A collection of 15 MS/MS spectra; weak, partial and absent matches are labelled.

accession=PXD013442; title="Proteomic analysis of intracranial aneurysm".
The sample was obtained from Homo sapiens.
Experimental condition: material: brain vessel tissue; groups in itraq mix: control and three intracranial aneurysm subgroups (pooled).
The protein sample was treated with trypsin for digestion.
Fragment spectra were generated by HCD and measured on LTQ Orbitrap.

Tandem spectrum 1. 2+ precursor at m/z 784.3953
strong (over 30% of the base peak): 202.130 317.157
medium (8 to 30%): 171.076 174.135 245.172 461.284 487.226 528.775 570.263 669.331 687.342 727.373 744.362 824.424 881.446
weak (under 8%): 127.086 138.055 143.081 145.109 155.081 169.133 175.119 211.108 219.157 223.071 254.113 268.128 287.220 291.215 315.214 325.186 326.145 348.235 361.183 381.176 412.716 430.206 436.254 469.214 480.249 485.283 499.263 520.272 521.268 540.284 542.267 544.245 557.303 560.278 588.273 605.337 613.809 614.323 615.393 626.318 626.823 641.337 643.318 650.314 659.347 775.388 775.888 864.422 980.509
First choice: [+144.1021]-GDP[+15.9949]GTVGPP[+15.9949]GPVGER
Estimated probability: 0.75
Runners-up: something unlisted [0.25]
Fragment annotation: 317.157 b2 | 202.130 b1 | 570.263 b5-H2O | 174.135 a1 | 881.446 y9 | 824.424 y8 | 669.331 b6-H2O | 744.362 b7 | 727.373 y7 | 487.226 b4 | 687.342 b6 | 171.076 internal-P[+15.9949]G | 143.081 internal-P[+15.9949]G-CO | 145.109 cleaved tag | 614.323 y6 | 361.183 y3 | 557.303 y5 | 659.347 a6 | 175.119 y1 | 560.278 a5 | 588.273 b5 | 268.128 internal-GPP[+15.9949] | 775.888 prec-NH3++ | 980.509 y10 | 127.086 internal-GP-CO | 775.388 prec-H2O++ | 469.214 b4-H2O | 626.823 y13++ M+1 | 155.081 internal-GP | 626.318 y13++ | 430.206 b3 | 412.716 y8++ | 211.108 internal-PP[+15.9949] | 864.422 y9-NH3 | 521.268 internal-PP[+15.9949]GPVG

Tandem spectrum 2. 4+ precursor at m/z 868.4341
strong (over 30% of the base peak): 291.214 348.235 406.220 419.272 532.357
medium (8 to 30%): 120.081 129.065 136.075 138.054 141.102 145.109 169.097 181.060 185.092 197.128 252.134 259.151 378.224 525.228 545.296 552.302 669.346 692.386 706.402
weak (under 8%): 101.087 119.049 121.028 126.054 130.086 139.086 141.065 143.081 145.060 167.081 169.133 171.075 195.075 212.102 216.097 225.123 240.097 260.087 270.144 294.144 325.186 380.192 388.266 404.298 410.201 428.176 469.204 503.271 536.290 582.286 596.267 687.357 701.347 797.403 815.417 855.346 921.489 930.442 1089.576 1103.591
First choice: [+144.1021]-NFPPSQDASGDLYTTSSQLTLPATQC[+71.0371]LAGK[+144.1021]
Estimated probability: 0.40
Runners-up: something unlisted [0.60]
Fragment annotation: 419.272 y3 | 348.235 y2 | 532.357 y4 | 291.214 y1 | 406.220 b2 | 136.075 imm. Y | 259.151 b1 | 706.402 y5 | 145.109 cleaved tag | 525.228 internal-PPSQD | 141.102 internal-PA-CO | 169.097 internal-PA | 669.346 b5-H2O | 120.081 imm. F | 378.224 a2 | 552.302 y9++ | 252.134 internal-PAT-H2O | 185.092 internal-PS | 129.065 internal-AG | 216.097 internal-SQ | 687.357 b5 | 260.087 internal-SGD | 167.081 internal-PS-H2O | 596.267 internal-PPSQDA | 410.201 internal-PPSQ | 428.176 internal-PSQD | 797.403 b6-H2O | 815.417 b6 | 270.144 internal-PAT | 930.442 b7 | 145.060 internal-SG | 1103.591 y9 | 503.271 b3

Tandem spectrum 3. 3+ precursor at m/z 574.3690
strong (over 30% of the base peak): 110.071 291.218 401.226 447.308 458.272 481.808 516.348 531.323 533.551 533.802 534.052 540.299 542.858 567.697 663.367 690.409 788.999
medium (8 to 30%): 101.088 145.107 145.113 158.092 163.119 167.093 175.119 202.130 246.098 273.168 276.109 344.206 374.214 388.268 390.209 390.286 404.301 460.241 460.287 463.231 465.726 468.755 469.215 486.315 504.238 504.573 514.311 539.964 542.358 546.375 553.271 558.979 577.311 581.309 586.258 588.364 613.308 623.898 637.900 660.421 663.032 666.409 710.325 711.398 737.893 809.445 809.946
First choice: [+144.1021]-TK[+144.1021]GN[+0.9840]K[+144.1021]VNVGVK[+144.1021]
Estimated probability: 0.90
Modifications: an iTRAQ 4-plex tag on the N-terminus, an iTRAQ 4-plex tag on K2, deamidation on N4, an iTRAQ 4-plex tag on K5 and an iTRAQ 4-plex tag on K11; Source protein: Calponin-1 (CNN1, P51911)
Fragment annotation: 447.308 y3 | 291.218 y1 | 690.409 b4 | 516.348 y7++ | 481.808 b5++ | 588.364 b7++ | 660.421 y5 | 546.375 y4 | 390.286 y2 | 666.409 b9++ | 637.900 b8++

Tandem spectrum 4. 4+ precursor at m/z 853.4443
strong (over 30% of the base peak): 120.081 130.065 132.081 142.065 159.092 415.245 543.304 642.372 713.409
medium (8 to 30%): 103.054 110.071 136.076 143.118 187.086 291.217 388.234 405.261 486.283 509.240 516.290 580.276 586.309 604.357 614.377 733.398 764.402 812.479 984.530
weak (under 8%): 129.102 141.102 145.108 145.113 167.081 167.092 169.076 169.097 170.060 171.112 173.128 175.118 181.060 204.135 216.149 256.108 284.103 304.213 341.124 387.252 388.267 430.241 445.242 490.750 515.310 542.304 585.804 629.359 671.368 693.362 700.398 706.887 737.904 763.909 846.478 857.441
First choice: [+144.1021]-AAQAGVAVGDWVLSIDGENAGSLTHIEAQNK[+144.1021] via the M+1 peak
Estimated probability: 0.70
Runners-up: [+144.1021]-AAQAGVAVGDWVLSIDGEN[+0.9840]AGSLTHIEAQNK[+144.1021] [0.30]
Deamidation and a 13C precursor both add about 1 Da.
Source protein: PDZ and LIM domain protein 7 (PDLIM7, Q9NR12)
Fragment annotation (top candidate): 713.409 b7 | 543.304 b5 | 642.372 b6 | 159.092 imm. W | 415.245 b3 | 291.217 y1 | 733.398 y5 | 486.283 b4 | 604.357 y4 | 405.261 y2 | 110.071 imm. H | 812.479 b8 | 516.290 y3-NH3 | 614.377 a6 | 984.530 b10 | 143.118 internal-VA-CO | 388.234 y2-NH3 | 763.909 y13++ | 671.368 y11++ | 706.887 y12++ | 216.149 b1 | 846.478 y6 | 387.252 a3 | 171.112 internal-VA | 515.310 y3-H2O

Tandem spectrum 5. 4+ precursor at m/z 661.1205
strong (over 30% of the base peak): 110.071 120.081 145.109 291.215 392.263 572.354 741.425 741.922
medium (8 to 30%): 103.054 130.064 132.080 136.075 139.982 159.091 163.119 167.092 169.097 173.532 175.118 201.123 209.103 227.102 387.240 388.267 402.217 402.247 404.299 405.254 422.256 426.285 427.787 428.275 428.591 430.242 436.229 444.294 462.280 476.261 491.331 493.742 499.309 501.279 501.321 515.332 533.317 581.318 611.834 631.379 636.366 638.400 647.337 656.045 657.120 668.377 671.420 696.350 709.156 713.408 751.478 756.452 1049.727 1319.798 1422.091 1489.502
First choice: [+144.1021]-ISVAGVTSSNVGYLAHAIHQVTK[+144.1021] via the M+1 peak
Estimated probability: 0.60
Runners-up: [+144.1021]-ISVAGVTSSN[+0.9840]VGYLAHAIHQVTK[+144.1021] [0.30]
Deamidation and a 13C precursor both add about 1 Da.
Source protein: Aspartate aminotransferase, mitochondrial (GOT2, P00505)
Fragment annotation (top candidate): 291.215 y1 | 572.354 b5 | 110.071 imm. H | 392.263 y2 | 741.922 y12++ M+1 | 145.109 cleaved tag | 741.425 y12++ | 671.420 b6 | 136.075 imm. Y | 462.280 y7-NH3++ | 491.331 y3 | 515.332 b4 | 631.379 y10++ | 756.452 y5 | 426.285 b3-H2O | 444.294 b3

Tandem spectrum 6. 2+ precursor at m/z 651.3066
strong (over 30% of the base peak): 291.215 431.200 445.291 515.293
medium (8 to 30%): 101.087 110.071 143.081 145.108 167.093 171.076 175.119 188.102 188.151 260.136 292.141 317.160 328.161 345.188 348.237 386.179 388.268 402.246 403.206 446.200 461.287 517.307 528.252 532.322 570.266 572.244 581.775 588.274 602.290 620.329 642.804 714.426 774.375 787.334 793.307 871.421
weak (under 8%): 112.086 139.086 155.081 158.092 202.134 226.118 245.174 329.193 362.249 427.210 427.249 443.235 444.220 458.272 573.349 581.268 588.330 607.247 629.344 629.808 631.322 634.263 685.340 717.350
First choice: [+144.1021]-DGNPGSDGLP[+15.9949]GR
Estimated probability: 0.40
Runners-up: something unlisted [0.60]
Fragment annotation: 431.200 b3 | 515.293 y5 | 317.160 b2 | 345.188 y3 | 175.119 y1 | 871.421 y9 | 260.136 b1 | 145.108 cleaved tag | 403.206 a3 | 328.161 y3-NH3 | 642.804 prec-NH3++ | 787.334 b7 | 774.375 y8 | 528.252 b4 | 158.092 y1-NH3 | 717.350 y7 | 112.086 imm. R-NH3 | 427.210 y9-H2O++ | 458.272 y4

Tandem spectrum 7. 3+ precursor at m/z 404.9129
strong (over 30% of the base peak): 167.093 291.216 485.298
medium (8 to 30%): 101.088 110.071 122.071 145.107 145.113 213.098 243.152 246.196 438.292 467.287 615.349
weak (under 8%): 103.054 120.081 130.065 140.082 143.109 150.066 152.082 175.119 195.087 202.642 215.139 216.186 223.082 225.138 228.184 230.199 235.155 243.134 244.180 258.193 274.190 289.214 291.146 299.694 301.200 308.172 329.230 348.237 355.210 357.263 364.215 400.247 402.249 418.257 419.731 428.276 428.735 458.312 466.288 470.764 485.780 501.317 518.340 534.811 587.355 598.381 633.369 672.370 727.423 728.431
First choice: [+144.1021]-VLEELH[+57.0215]K[+144.1021]
Estimated probability: 0.90
Modifications: an iTRAQ 4-plex tag on the N-terminus, carbamidomethylation on H6 and an iTRAQ 4-plex tag on K7; Source protein: Isoform 6 of Tropomyosin alpha-1 chain (TPM1, P09493-6)
Fragment annotation: 291.216 y1 | 485.298 y2 | 110.071 imm. H | 615.349 b4 | 243.152 y2++ | 467.287 y2-H2O | 308.172 internal-LH[+57.0215] | 419.731 y5-H2O++ | 244.180 b1 | 598.381 y3 | 458.312 a3 | 299.694 y3++ | 274.190 y1-NH3 | 357.263 b2 | 355.210 y4-H2O++ | 428.735 y5++ | 728.431 b5 | 587.355 a4 | 216.186 a1 | 243.134 internal-LE | 727.423 y4 | 364.215 y4++ | 215.139 internal-LE-CO

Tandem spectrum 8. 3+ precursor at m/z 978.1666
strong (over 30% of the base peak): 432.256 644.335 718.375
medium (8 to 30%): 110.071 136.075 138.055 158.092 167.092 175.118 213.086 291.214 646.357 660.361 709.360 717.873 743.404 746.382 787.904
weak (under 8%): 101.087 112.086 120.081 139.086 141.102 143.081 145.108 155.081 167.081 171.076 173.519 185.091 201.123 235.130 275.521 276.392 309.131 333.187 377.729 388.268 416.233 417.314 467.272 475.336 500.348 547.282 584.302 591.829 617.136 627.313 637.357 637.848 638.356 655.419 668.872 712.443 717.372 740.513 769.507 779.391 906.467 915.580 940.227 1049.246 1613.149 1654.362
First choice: [+144.1021]-K[+144.1021]TH[+57.0215]IQDNHDGTYTVAYVPDVTGR
Estimated probability: 0.55
Runners-up: [+144.1021]-K[+144.1021]THIQD[+57.0215]NHDGTYTVAYVPDVTGR [0.10]; [+144.1021]-K[+144.1021]THIQDNH[+57.0215]DGTYTVAYVPDVTGR [0.10]; something unlisted [0.25]
Too few site-determining ions to place the modification firmly.
Fragment annotation (top candidate): 432.256 y4 | 644.335 y6 | 718.375 b9++ M+1 | 717.873 b9++ | 743.404 y7 | 660.361 b8++ | 787.904 b11-H2O++ | 213.086 internal-PD | 110.071 imm. H | 746.382 b10++ | 709.360 b9-NH3++ | 158.092 y1-NH3 | 175.118 y1 | 136.075 imm. Y | 906.467 y8 | 547.282 y5 | 627.313 y6-NH3 | 333.187 y3 | 185.091 internal-PD-CO | 145.108 cleaved tag | 591.829 b7++ | 112.086 imm. R-NH3 | 500.348 b2-H2O | 712.443 b3 | 417.314 b1 | 201.123 internal-TV

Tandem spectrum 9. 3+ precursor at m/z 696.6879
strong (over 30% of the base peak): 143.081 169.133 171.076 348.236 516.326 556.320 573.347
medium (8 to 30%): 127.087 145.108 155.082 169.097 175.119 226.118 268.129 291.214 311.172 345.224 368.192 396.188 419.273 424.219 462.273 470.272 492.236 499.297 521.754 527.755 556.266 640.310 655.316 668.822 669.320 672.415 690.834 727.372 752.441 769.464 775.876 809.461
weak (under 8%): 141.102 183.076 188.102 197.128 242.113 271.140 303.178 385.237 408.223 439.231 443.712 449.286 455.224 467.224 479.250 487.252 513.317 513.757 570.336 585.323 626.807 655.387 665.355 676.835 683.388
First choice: [+144.1021]-SGD[-18.0106]RGETGPAGPAGPVGPVGAR
Estimated probability: 0.35
Runners-up: [+144.1021]-SGDRGE[-18.0106]TGPAGPAGPVGPVGAR [0.30]; [+144.1021]-S[-18.0106]GDRGETGPAGPAGPVGPVGAR [0.15]; [+144.1021]-SGDRGET[-18.0106]GPAGPAGPVGPVGAR [0.05]; something unlisted [0.15]
Too few site-determining ions to place the modification firmly.
Source protein: Collagen alpha-1(I) chain (COL1A1, P02452)
Fragment annotation (top candidate): 556.320 y6 | 752.441 y8 | 809.461 y9 | 492.236 b9++ | 527.755 b10++ | 499.297 y5 | 145.108 cleaved tag | 556.266 b11++ | 175.119 y1 | 669.320 b14++ M+1 | 640.310 b13++ | 668.822 b14++ | 655.387 y7 | 443.712 b8++ | 303.178 y3

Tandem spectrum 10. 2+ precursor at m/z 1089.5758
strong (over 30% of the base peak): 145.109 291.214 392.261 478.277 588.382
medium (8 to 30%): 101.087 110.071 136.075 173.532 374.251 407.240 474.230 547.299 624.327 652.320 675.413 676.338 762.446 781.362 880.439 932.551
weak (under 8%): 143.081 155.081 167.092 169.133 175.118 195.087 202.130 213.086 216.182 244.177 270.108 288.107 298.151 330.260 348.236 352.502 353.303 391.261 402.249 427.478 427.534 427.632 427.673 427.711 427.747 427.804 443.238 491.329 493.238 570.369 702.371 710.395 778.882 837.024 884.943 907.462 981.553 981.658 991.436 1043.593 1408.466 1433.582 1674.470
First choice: [+144.1021]-VYAC[+71.0371]EVTHQGLSSPVTK[+144.1021]
Estimated probability: 0.75
Runners-up: something unlisted [0.25]
Fragment annotation: 392.261 y2 | 588.382 y4 | 291.214 y1 | 478.277 b3 | 145.109 cleaved tag | 675.413 y5 | 781.362 b5 | 762.446 y6 | 407.240 b2 | 652.320 b4 | 932.551 y8 | 110.071 imm. H | 624.327 a4 | 136.075 imm. Y | 374.251 y2-H2O | 880.439 b6 | 244.177 b1 | 491.329 y3 | 216.182 a1 | 570.369 y4-H2O | 884.943 b15-H2O++

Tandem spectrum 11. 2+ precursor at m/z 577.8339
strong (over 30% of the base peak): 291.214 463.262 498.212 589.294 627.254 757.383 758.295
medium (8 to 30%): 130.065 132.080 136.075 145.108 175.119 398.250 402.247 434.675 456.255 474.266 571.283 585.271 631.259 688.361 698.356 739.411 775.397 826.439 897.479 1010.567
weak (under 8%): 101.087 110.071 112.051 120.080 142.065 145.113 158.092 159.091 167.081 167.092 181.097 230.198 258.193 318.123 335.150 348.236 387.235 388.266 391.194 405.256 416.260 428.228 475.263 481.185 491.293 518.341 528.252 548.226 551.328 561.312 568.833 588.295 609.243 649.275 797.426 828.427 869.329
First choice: [+144.1021]-LASYLD[+57.0215]K[+144.1021]
Estimated probability: 0.90
Modifications: an iTRAQ 4-plex tag on the N-terminus, carbamidomethylation on D6 and an iTRAQ 4-plex tag on K7
Fragment annotation: 291.214 y1 | 463.262 y2 | 145.108 cleaved tag | 136.075 imm. Y | 398.250 b3-H2O | 897.479 y6 | 826.439 y5 | 739.411 y4 | 258.193 b1 | 561.312 b4-H2O | 388.266 a3 | 230.198 a1 | 568.833 prec-H2O++ | 416.260 b3

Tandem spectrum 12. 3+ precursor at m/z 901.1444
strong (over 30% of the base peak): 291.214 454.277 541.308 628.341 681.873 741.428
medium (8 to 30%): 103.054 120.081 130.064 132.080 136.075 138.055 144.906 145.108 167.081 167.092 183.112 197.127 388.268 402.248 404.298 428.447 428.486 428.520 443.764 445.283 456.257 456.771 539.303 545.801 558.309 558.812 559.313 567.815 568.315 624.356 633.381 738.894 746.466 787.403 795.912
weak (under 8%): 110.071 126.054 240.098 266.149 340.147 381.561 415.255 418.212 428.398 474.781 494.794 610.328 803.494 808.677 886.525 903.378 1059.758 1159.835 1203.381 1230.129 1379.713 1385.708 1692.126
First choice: [+144.1021]-SK[+144.1021]ELTTE[+57.0215]IDNNIEQISSYK[+144.1021]
Estimated probability: 0.60
Runners-up: [+144.1021]-SK[+144.1021]E[+57.0215]LTTEIDNNIEQISSYK[+144.1021] [0.10]; something unlisted [0.30]
Too few site-determining ions to place the modification firmly.
Fragment annotation (top candidate): 628.341 y4 | 291.214 y1 | 454.277 y2 | 541.308 y3 | 741.428 y5 | 681.873 b9++ | 568.315 b7++ M+1 | 795.912 b11++ | 567.815 b7++ | 738.894 b10++ | 145.108 cleaved tag | 559.313 b7-H2O++ M+1 | 558.812 b7-H2O++ | 624.356 b8++ | 402.248 internal-K[+144.1021]E | 787.403 b11-NH3++ | 633.381 b3 | 136.075 imm. Y | 746.466 b4 | 415.255 b5-H2O++ | 610.328 y4-H2O | 474.781 b6++

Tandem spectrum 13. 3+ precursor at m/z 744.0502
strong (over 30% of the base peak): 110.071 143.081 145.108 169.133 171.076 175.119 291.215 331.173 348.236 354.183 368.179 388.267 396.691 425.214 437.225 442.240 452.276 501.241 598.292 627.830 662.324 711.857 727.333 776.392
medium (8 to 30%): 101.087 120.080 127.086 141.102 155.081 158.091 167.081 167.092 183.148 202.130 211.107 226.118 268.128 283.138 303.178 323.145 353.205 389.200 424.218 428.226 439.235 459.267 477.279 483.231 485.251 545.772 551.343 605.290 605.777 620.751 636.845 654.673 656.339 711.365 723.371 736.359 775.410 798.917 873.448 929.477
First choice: [+144.1021]-GEP[+15.9949]GPHGIQGPIGPP[+15.9949]GEEGK[+144.1021]
Estimated probability: 0.70
Runners-up: something unlisted [0.30]
Fragment annotation: 501.241 b4 | 348.236 y2 | 110.071 imm. H | 437.225 y7++ | 291.215 y1 | 396.691 b7++ | 368.179 b6++ | 598.292 b5 | 145.108 cleaved tag | 331.173 b2 | 776.392 y6 | 477.279 y3 | 459.267 y3-H2O | 268.128 internal-P[+15.9949]GP | 873.448 y7 | 545.772 b10++ | 303.178 a2 | 202.130 b1 | 711.365 y13-NH3++ | 283.138 internal-QGP | 483.231 b4-H2O

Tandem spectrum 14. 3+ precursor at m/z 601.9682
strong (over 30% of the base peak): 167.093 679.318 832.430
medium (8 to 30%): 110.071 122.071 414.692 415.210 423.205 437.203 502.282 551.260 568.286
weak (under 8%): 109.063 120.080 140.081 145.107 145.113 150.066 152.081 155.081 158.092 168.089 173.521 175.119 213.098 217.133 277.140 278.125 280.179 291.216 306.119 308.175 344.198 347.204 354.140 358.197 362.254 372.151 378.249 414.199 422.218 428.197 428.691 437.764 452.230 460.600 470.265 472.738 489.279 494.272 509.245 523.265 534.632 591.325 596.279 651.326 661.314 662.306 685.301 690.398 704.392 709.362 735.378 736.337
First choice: [+144.1021]-YNEQH[+57.0215]VPGSPFTAR
Estimated probability: 0.75
Runners-up: something unlisted [0.25]
Fragment annotation: 679.318 b4 | 832.430 y8 | 437.203 b5++ | 551.260 b3 | 110.071 imm. H | 422.218 b2 | 591.325 y5 | 308.175 b1 | 651.326 a4 | 735.378 y7 | 523.265 a3 | 428.691 b5-NH3++ | 175.119 y1 | 372.151 internal-NEQ | 120.080 imm. F | 428.197 b5-H2O++ | 354.140 internal-NEQ-H2O | 494.272 y4 | 280.179 a1 | 158.092 y1-NH3 | 347.204 y3

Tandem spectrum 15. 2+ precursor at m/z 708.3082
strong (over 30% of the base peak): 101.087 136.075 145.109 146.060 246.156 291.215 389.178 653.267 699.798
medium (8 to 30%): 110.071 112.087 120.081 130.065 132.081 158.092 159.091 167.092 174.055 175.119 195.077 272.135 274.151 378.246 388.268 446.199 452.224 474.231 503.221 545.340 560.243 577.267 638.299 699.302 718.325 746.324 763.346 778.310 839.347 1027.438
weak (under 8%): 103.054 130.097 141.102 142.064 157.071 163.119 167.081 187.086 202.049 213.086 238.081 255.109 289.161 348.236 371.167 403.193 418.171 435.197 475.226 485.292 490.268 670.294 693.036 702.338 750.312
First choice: [+144.1021]-EDGGGWW[+31.9898]YNR
Estimated probability: 0.60
Runners-up: [+144.1021]-EDGGGW[+31.9898]WYNR [0.30]
Too few site-determining ions to place the modification firmly.
Source protein: Fibrinogen beta chain (FGB, P02675)
Fragment annotation (top candidate): 389.178 b2 | 145.109 cleaved tag | 653.267 y4-NH3 | 136.075 imm. Y | 246.156 a1 | 699.798 prec-NH3++ | 452.224 y3 | 274.151 b1 | 560.243 b5 | 503.221 b4 | 699.302 prec-H2O++ | 175.119 y1 | 158.092 y1-NH3 | 272.135 y2-NH3 | 159.091 imm. W | 1027.438 y8 | 446.199 b3 | 718.325 a6 | 746.324 b6 | 839.347 y5-NH3 | 112.087 imm. R-NH3 | 289.161 y2 | 435.197 y3-NH3 | 371.167 b2-H2O | 475.226 a4 | 670.294 y4